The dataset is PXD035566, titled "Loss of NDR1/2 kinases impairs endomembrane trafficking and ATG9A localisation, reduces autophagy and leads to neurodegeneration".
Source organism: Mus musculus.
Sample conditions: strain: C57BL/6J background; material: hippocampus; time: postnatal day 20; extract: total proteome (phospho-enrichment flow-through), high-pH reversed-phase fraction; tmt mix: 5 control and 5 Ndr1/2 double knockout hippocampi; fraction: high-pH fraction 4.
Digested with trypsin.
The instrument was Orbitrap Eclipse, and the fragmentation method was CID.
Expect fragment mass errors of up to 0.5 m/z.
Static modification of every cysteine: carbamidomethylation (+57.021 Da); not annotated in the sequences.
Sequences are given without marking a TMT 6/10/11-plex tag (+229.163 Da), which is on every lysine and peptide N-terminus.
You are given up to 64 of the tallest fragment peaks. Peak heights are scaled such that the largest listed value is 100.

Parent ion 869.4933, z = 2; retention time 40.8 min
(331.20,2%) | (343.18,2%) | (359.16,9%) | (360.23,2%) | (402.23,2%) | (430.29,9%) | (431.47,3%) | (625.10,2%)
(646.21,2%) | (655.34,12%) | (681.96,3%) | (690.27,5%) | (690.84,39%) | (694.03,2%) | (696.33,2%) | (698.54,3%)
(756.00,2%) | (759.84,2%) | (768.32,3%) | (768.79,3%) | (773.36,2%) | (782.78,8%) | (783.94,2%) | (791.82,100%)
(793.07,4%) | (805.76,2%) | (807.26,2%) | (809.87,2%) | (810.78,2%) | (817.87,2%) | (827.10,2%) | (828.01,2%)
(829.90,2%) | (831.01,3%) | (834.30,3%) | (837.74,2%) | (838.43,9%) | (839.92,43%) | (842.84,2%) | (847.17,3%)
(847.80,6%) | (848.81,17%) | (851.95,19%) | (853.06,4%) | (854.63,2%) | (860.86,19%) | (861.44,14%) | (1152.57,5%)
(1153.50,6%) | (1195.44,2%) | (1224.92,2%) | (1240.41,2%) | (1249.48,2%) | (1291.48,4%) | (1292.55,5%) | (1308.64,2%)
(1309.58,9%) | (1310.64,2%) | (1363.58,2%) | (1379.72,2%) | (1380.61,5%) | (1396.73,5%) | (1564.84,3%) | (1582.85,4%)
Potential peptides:
1. EAPPASTVSGIRPAR (0.90)
Modified residues: only the fixed ones
Molecular formula: C72[13C]4H129N22[15N]O23
Theoretical neutral mass: 1736.9736 Da
Error: -0.9 ppm
Backbone bonds with an ion: 3 of 14
From protein: Oxidation resistance protein 1 (Oxr1, Q4KMM3)
Assignments: [(343.18, "y3"), (655.34, "y13^2+"), (690.84, "y14^2+"), (359.16, "b1"), (430.29, "b2"), (838.43, "y8-NH3"), (331.20, "a1"), (860.86, "precursor-H2O^2+"), (861.44, "precursor-NH3^2+"), (360.23, "b1 isotope"), (431.47, "b2 isotope")]